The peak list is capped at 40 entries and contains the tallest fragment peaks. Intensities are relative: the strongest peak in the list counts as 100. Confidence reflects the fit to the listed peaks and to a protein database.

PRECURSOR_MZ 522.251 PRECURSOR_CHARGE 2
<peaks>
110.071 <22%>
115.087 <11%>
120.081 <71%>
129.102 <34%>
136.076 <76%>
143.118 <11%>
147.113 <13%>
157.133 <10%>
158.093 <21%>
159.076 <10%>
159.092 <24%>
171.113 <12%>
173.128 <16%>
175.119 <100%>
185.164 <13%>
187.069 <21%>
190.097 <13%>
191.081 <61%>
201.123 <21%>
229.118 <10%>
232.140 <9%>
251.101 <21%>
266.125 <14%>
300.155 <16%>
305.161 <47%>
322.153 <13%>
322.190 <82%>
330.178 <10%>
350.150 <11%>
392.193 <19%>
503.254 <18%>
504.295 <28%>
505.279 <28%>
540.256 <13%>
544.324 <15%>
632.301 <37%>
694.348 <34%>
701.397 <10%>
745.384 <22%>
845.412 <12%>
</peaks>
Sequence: unidentified

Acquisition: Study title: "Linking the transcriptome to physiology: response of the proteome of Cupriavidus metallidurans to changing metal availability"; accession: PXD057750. The sample under study is from Cupriavidus metallidurans CH34. Conditions of this sample: medium: Tris-buffered mineral salt medium with sodium gluconate. Digestion protease: trypsin. Fragmentation by HCD; spectra measured on Orbitrap Exploris 480.